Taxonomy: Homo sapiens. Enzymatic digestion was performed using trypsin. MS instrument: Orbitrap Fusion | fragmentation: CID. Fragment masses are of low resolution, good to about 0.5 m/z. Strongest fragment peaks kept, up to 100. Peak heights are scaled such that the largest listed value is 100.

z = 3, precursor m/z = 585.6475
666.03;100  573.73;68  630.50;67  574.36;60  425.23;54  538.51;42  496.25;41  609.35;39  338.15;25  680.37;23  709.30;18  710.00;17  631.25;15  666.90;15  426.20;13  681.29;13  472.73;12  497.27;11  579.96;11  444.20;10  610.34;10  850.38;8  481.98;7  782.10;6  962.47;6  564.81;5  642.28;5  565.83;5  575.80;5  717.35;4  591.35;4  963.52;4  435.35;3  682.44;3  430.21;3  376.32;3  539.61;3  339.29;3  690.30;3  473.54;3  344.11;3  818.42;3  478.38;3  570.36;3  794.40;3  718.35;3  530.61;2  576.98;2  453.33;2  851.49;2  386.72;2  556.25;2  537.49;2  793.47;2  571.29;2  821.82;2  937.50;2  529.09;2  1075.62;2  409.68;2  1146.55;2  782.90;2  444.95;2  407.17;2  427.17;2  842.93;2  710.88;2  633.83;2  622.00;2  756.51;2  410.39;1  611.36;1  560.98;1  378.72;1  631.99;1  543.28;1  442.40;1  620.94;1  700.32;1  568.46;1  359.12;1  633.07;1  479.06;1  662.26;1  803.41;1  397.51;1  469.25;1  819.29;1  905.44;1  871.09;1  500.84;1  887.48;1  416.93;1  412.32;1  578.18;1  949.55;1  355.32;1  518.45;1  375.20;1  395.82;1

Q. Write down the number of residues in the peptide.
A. 14 residues.

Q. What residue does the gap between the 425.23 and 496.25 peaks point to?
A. The difference is 71.02, which corresponds to alanine (A), residue mass 71.04.

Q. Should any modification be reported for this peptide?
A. Yes, namely a TMT 6/10/11-plex tag on the N-terminus.

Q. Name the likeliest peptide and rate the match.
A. (tmt)-NPEFTSGLAIASYR
Conf.: 99%

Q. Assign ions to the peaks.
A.
338.15 y2
344.11 b1
425.23 y3
426.20 y3 M+1
472.73 b7-H2O^2
481.98 b7^2
496.25 y4
497.27 y4 M+1
538.51 b8^2
564.81 b9-H2O^2
570.36 b3
573.73 b9^2
579.96 precursor-H2O^3
591.35 y5-H2O
609.35 y5
610.34 y5 M+1
630.50 b10^2
666.03 b11^2
680.37 y6
681.29 y6 M+1
709.30 b12^2
717.35 b4
718.35 b4 M+1
818.42 b5
819.29 b5 M+1
850.38 y8
851.49 y8 M+1
962.47 b7
963.52 b7 M+1

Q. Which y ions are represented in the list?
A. y2, y3, y4, y5, y6 and y8.